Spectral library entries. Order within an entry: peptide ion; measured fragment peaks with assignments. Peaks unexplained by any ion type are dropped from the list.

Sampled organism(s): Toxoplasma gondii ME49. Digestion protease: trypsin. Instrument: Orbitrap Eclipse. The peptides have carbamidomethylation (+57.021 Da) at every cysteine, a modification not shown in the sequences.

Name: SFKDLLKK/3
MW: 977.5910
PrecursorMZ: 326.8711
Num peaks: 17
84.081 87 immonium K-17
86.096 33 immonium L/I
101.107 4 immonium K
120.081 46 immonium F
129.102 100 y1-18
130.086 17 y1-17
147.113 22 y1
207.113 39 a2
257.198 4 y2-18
258.182 3 y2-17
275.208 13 y2
357.214 4 internal-KDL
388.293 8 y3
391.199 5 internal-FKD
478.231 8 b4
501.377 3 y4
616.405 11 y5
Assignment confidence: secure, 98%

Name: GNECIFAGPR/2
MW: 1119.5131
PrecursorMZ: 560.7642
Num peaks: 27
86.096 7 immonium L/I
120.080 4 immonium F
133.042 4 immonium C(cam)
155.044 11 b2-17
172.071 23 b2
175.119 7 y1
246.127 7 internal-CI-28
255.145 4 y2-17
272.070 6 internal-EC-18
272.171 6 y2
274.122 3 internal-CI
283.104 7 b3-18
284.088 14 b3-17
290.080 6 internal-EC
301.114 21 b3
312.165 9 y3-17
329.193 29 y3
383.203 4 y4-17
400.230 33 y4
444.116 5 b4-17
461.147 3 b4
530.270 4 y5-17
547.299 100 y5
660.383 59 y6
820.413 64 y7
931.444 6 y8-18
949.455 31 y8
Assignment confidence: secure, 99%

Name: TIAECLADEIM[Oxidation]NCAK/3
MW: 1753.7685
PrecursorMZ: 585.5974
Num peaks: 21
133.043 14 immonium C(cam)
147.113 13 y1
187.144 100 a2
197.128 19 b2-18
201.086 14 internal-AE
215.139 30 b2
245.077 46 internal-DE
316.114 15 internal-ADE
361.118 35 internal-AEC
378.181 17 y3
441.197 14 y7(2+)
492.225 34 y4
575.257 52 b5
639.261 80 y5
688.344 25 b6
752.345 34 y6
881.390 19 y7
932.418 28 y8-64
996.412 45 y8
1003.450 22 b9
1067.450 28 y9
Assignment confidence: secure, 99%

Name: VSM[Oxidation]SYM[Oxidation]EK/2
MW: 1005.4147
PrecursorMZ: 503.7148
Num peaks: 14
84.081 41 immonium K-17
129.102 17 y1-18
147.113 14 y1
159.113 29 a2
187.109 30 b2
454.184 28 y7(2+)
586.256 18 y4
609.287 26 y5-64
655.270 16 y5-18
673.290 100 y5
756.327 39 y6-64
820.320 42 y6
843.359 70 y7-64
907.355 73 y7
Assignment confidence: secure, 99%

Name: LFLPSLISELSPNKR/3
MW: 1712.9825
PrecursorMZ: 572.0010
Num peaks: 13
120.081 65 immonium F
175.119 21 y1
233.165 72 a2
261.160 51 b2
298.176 19 internal-LPS
445.242 36 internal-FLPS
514.313 32 y4
558.326 46 b5
601.346 28 y5
670.881 100 y12(2+)
727.423 47 y13(2+)
930.502 71 y8
1043.581 32 y9
Assignment confidence: secure, 99%